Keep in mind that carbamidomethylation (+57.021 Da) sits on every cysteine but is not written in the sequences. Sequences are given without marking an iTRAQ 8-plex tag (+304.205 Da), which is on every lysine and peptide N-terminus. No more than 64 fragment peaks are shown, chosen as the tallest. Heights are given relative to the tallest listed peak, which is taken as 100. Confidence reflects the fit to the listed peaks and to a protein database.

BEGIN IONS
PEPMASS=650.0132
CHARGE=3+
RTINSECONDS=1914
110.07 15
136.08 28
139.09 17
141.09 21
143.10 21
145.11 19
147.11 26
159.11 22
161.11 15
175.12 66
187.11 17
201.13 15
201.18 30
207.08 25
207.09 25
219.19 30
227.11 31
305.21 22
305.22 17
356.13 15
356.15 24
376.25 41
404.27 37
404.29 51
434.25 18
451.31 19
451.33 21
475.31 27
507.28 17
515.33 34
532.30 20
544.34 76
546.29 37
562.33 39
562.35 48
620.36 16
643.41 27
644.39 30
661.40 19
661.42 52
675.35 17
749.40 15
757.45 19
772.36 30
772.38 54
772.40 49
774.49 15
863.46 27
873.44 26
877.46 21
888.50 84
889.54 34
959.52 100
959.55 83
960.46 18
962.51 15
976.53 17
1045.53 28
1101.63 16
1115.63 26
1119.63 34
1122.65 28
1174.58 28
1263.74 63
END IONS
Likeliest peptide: VASVIDVSTPEELER
Confidence: confident, 99%
Chemical formula: C77[13C]7H142N21[15N]O30; Error: -14.9 ppm; Matched intensity: 28%; Cleavages seen: 10 of 14; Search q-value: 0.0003; Residues the ladder does not order: A2-S3, P10-E11, E12-E14
Peak annotations:
ion	m/z
b3-H2O	544.34
y1	175.12
y6	772.38
b4	661.42
b1	404.29
b3	562.35
y4	546.29
b6	889.54
y10	1174.58
b4-H2O	643.41
y7	873.44
PEE internal	356.15
y8	960.46
b5	774.49

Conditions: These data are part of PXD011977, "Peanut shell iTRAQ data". In terms of species, the sample is from Arachis hypogaea. The sample: run type: fraction series; material: shell; extract: high-pH reversed-phase peptide fraction; itraq channels: mixed treatment conditions. The digesting enzyme was trypsin. What were the spectra measured on? TripleTOF 5600.